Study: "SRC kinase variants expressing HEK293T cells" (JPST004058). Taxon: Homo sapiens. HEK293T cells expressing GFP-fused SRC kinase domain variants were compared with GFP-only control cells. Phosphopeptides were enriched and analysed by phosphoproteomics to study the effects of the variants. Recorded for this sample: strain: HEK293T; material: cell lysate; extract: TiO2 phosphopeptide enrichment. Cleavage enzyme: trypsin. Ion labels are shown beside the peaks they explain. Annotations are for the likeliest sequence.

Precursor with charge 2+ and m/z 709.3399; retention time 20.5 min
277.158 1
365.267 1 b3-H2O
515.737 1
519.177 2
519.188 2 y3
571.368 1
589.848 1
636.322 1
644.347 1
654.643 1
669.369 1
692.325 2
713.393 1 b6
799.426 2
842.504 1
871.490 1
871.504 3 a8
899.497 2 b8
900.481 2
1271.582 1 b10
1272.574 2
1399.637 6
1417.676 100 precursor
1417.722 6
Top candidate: RLISENSVY(ph)EK
Assignment confidence: 0.90
Molecular formula: C58H97N16O23P; Monoisotopic mass: 1416.6650 Da; Precursor mass error: +0.2 ppm; Matched intensity: 77%; Cleavages seen: 3 of 10; Taxon: Homo sapiens; Measured neutral mass: 1416.665 Da